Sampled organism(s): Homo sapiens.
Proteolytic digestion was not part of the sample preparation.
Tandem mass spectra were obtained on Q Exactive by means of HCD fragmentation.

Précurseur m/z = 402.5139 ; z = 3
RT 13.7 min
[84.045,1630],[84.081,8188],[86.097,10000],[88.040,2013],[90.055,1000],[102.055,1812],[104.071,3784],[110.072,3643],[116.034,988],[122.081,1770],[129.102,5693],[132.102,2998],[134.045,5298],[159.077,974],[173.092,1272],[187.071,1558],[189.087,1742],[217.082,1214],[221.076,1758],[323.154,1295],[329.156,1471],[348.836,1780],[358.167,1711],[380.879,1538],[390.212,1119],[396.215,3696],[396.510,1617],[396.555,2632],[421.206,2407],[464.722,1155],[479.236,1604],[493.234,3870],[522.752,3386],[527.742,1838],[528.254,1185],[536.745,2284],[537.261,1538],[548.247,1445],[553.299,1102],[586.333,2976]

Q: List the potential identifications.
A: REFDRHSGSD [very strong]

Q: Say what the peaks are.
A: 134.045 y_1 | 493.234 b_8++ | 110.072 immonium H | 421.206 b_6++ | 536.745 b_9++ | 88.040 immonium D | 527.742 b_9-H2O++ | 102.055 immonium E | 221.076 y_2 | 84.045 immonium E-H2O | 396.510 p-H2O+++ | 548.247 b_4 | 464.722 b_7++ | 116.034 y_1-H2O

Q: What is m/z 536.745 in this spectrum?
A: m/z 536.745 is identified as b_9++, representing the first 9 residues (REFDRHSGS), charge 2+.